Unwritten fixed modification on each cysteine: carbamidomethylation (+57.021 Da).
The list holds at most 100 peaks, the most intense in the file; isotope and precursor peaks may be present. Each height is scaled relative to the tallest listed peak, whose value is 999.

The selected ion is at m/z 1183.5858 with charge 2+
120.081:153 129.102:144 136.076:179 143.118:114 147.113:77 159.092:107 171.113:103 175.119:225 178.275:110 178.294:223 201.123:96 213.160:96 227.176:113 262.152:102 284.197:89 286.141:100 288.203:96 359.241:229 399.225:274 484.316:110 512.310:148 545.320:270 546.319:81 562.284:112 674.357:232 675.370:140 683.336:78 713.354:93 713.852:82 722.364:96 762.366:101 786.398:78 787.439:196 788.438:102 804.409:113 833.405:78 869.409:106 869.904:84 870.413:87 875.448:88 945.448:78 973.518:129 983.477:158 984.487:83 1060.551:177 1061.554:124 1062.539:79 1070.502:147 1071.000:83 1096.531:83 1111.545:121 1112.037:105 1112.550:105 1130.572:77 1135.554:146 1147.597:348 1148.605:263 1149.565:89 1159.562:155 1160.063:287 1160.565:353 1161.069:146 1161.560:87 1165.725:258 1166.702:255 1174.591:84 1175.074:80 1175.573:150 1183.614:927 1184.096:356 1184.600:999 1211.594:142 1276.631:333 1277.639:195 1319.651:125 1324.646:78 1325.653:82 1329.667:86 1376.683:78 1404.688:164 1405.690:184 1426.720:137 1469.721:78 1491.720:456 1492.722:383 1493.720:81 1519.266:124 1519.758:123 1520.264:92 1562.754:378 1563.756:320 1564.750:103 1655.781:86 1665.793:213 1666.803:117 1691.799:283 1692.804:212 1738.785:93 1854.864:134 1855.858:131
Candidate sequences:
- GLLDLYEASQESSWLEWALR - 0.99
PTMs: none; Calculated mass: 2365.1590 Da; Precursor mass error: -0.8 ppm; Explained intensity: 47%; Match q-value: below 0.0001; From protein: Spermatogenesis-associated protein 20 (Spata20, Q80YT5); Position in protein: 587-606; Protein's organism: Mus musculus; Order taken from the database: G1-L2
What each peak is: y1 (175.119), y2 (288.203), y3 (359.241), y4 (545.320), y5 (674.357), y6 (787.439), y7 (973.518), y8 (1060.551), y9 (1147.597), y10 (1276.631), y11 (1404.688), y12 (1491.720), y13 (1562.754), y14 (1691.799), y15 (1854.864), b2 (171.113), b3 (284.197), b4 (399.225), b5 (512.310), b6 (675.370), b7 (804.409), b8 (875.448), y9-17 (1130.572), b7-18 (786.398), a2 (143.118), a5 (484.316), p-18^2+ (1174.591), p-17^2+ (1175.074), int LL (227.176), imm(Y) (136.076), imm(W) (159.092), y4 isotope (546.319), y6 isotope (788.438), y8 isotope (1061.554), y9 isotope (1148.605), p-17^2+ isotope (1175.573), y10 isotope (1277.639), y11 isotope (1405.690), y12 isotope (1492.722), y12 2nd isotope (1493.720), y13 isotope (1563.756), y13 2nd isotope (1564.750), y14 isotope (1692.804), y15 isotope (1855.858)

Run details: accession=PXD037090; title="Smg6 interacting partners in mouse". The biological material was derived from Mus musculus. Sample details: material: chromatoid body from testis; genotype: control (Smg6 floxed, Ngn3-Cre negative); extract: DDX4 immunoprecipitation (chromatoid body isolation). Protein digestion was performed with trypsin. Recorded with HCD fragmentation (instrument: LTQ Orbitrap Elite).